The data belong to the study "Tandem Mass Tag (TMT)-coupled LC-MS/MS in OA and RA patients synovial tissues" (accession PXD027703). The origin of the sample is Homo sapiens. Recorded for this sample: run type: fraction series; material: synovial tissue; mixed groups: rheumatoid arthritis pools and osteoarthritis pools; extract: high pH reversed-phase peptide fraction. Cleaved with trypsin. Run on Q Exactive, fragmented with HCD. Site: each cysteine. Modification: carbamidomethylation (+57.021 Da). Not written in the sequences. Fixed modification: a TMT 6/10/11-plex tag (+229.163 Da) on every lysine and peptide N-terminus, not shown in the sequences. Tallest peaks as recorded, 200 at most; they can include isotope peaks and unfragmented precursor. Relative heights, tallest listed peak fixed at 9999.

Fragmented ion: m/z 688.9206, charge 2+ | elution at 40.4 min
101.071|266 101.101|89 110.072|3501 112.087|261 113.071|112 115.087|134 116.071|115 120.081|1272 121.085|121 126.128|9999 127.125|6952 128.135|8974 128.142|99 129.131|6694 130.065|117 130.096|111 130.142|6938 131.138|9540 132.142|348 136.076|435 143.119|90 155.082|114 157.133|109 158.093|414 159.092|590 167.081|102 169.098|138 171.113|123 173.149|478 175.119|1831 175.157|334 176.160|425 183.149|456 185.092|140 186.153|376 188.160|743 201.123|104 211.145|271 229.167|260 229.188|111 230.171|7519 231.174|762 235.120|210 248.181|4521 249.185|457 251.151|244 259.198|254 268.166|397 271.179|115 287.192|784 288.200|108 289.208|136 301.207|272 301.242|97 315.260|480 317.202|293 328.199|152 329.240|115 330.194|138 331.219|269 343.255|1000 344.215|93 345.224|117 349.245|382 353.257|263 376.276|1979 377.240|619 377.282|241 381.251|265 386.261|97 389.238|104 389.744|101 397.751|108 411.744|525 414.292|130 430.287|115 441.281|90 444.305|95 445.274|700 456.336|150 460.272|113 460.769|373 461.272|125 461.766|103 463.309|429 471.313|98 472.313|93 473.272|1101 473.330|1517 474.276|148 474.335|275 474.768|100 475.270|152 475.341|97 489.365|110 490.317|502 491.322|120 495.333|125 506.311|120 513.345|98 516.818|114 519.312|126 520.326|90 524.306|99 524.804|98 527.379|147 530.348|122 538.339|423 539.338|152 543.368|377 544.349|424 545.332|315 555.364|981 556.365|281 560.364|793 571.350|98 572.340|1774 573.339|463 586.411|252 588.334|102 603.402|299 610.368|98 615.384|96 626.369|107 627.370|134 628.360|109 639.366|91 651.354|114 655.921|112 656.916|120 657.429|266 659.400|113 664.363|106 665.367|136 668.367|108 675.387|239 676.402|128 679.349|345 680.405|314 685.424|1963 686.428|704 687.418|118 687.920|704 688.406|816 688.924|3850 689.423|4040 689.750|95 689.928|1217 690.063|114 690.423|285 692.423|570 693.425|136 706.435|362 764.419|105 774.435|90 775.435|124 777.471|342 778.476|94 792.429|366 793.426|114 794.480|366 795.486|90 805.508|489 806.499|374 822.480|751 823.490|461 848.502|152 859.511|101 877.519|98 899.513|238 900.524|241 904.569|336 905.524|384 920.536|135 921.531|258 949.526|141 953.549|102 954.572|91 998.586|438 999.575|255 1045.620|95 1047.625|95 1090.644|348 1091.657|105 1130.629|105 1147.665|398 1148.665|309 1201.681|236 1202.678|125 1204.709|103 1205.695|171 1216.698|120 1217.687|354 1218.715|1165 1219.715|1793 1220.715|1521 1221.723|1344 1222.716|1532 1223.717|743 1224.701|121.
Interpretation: GWVIHPLGLR
Reliability: almost certain
Mods: only the fixed ones; Error: -1.8 ppm; Bond coverage: 9 of 9; Order not shown by the fragments: none
Matched peaks:
110.072: Imm-H
112.087: Imm-R-NH3
126.128: tag reporter
127.125: tag reporter
128.135: tag reporter
128.142: tag reporter
129.131: tag reporter
130.142: tag reporter
131.138: tag reporter
132.142: tag reporter 13C
158.093: y1-NH3
159.092: Imm-W
175.119: y1
230.171: intact tag
231.174: intact tag 13C
259.198: a1
268.166: internal PLG
271.179: y2-NH3
287.192: b1
288.200: y2
328.199: y3-NH3
345.224: y3
381.251: internal PLGL
411.744: b5++
441.281: y4-NH3
445.274: a2
460.272: b6++
473.272: b2
474.276: b2 13C
516.818: b7++
538.339: y5-NH3
539.338: y5-NH3 13C
544.349: a3
545.332: b8++
555.364: y5
556.365: y5 13C
572.340: b3
573.339: b3 13C
657.429: a4
675.387: y6-NH3
680.405: p-NH3++
685.424: b4
686.428: b4 13C
688.924: p++
689.423: p++ 13C
689.928: p++ 13C2
690.423: p++ 13C3
692.423: y6
693.425: y6 13C
805.508: y7
822.480: b5
823.490: b5 13C
904.569: y8
1090.644: y9
Apparently also in the isolation window: SLIYAASSLQSGVPSK (3+), giving y1 376.276, b2 430.287, y2 463.309, b3 543.368, y3 560.364, b4 706.435, b5 777.471